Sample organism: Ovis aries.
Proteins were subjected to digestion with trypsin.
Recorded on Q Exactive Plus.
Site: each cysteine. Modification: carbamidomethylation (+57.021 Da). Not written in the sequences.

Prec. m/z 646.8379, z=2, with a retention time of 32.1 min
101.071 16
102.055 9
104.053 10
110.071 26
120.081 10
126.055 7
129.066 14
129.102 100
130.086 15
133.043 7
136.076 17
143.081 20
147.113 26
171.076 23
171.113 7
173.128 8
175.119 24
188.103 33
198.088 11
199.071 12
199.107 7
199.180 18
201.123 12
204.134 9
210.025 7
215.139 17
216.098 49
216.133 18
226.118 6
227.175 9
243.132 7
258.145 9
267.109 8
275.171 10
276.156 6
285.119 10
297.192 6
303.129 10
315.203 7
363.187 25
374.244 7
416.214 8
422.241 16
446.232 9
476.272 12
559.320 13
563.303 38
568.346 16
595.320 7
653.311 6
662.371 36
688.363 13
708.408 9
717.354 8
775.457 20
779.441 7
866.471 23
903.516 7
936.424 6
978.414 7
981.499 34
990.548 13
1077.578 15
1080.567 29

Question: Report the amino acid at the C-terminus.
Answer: It is lysine (K).

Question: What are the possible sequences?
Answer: NTSSQIVSLSEK (prob. 0.99)

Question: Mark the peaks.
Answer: 147.113 y1+ +K, 276.156 y2+ +E, 363.187 y3+ +S, 476.272 y4+ +L, 563.303 y5+ +S, 662.371 y6+ +V, 775.457 y7+ +I, 903.516 y8+ +Q, 990.548 y9+ +S, 1077.578 y10+ +S, 216.098 b2+ +NT, 303.129 b3+ +S, 129.102 y1-H2O+, 130.086 y1-NH3+, 258.145 y2-H2O+, 198.088 b2-H2O+, 199.071 b2-NH3+, 285.119 b3-H2O+, 188.103 a2+, 416.214 internal SSQI, 101.071 imm. Q, 102.055 imm. E

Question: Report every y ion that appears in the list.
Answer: y1, y2, y3, y4, y5, y6, y7, y8, y9 and y10.

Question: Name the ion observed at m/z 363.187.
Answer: The ion y3+ gives the peak at m/z 363.187; it corresponds to the last 3 residues (SEK), charge 1+.

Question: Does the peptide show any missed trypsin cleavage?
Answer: It has none.

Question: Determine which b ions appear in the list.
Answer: b2 and b3.